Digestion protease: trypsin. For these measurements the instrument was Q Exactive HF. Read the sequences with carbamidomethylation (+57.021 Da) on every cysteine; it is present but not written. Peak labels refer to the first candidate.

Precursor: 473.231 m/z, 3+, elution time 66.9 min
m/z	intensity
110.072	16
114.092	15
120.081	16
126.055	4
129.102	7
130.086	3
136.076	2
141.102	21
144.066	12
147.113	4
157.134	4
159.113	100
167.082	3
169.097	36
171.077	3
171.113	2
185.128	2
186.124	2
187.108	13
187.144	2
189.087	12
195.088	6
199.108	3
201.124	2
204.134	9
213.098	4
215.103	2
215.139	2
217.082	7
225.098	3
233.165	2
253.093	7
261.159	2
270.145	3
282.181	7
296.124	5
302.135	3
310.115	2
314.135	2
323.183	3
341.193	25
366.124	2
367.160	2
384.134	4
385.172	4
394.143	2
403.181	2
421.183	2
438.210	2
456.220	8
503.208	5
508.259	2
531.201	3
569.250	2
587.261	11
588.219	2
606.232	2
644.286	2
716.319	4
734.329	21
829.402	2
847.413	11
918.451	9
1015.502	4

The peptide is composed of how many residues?
13 residues in total.

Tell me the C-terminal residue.
The residue is lysine (K).

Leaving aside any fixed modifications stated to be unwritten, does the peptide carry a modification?
None to report.

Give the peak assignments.
a2 159.11, b2-H2O 169.10, y3 341.19, y6 734.33, immonium F 120.08, immonium H 110.07, b2 187.11, int. DT-CO 189.09, y7 847.41, y5 587.26, y2 204.13, y8 918.45, y4 456.22, int. DH 253.09, int. PAI 282.18, int. DT 217.08, y1-H2O 129.10, int. HG 195.09, int. DTP-H2O 296.12, y6-H2O 716.32, b4-H2O 385.17, y1 147.11, int. AI-CO 157.13, int. MDH 384.13, y9 1015.50, int. DH-CO 225.10, int. FMDH 531.20, y3-H2O 323.18, y1-NH3 130.09, int. TPA 270.15, int. TP 199.11, b3 302.14, y5-H2O 569.25, int. DHG 310.12, y9²⁺ 508.26, y2-H2O 186.12, int. VD 215.10, int. IF 261.16, y7-H2O 829.40, b4 403.18, int. TP-CO 171.11, int. IF-CO 233.17, y4-H2O 438.21, int. DTP 314.14, int. FMD 394.14, int. AI 185.13

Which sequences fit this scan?
- SVDTPAIFMDHGK | 99%